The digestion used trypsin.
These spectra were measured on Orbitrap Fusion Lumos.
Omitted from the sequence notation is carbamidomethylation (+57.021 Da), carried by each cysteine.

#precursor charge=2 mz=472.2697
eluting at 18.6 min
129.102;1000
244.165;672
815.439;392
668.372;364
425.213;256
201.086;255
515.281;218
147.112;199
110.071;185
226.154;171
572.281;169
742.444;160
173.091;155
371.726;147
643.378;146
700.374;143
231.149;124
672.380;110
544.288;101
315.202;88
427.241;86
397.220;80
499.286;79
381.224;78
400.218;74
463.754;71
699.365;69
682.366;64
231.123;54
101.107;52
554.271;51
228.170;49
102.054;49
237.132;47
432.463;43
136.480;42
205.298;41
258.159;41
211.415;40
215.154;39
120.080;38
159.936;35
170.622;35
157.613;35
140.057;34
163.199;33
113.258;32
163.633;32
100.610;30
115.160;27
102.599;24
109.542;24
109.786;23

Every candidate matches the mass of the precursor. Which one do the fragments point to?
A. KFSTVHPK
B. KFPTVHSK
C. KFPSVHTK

Best fit: A

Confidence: firm, 99%
Identified fragments: 147.112 = y1 | 244.165 = y2 | 381.224 = y3 | 668.372 = y6 | 815.439 = y7 | 700.374 = b6 | 129.102 = y1-18 | 226.154 = y2-18 | 258.159 = b2-18 | 682.366 = b6-18 | 101.107 = a1 | 672.380 = a6 | 463.754 = prec-17^2 | 425.213 = int. STVH | 110.071 = imm. H | 120.080 = imm. F
Likely also present: AEVKAEAPK (2+, m/z 471.76): 201.086 = b2 | 315.202 = y3 | 499.286 = b5 | 515.281 = y5 | 643.378 = y6 | 699.365 = b7 | 742.444 = y7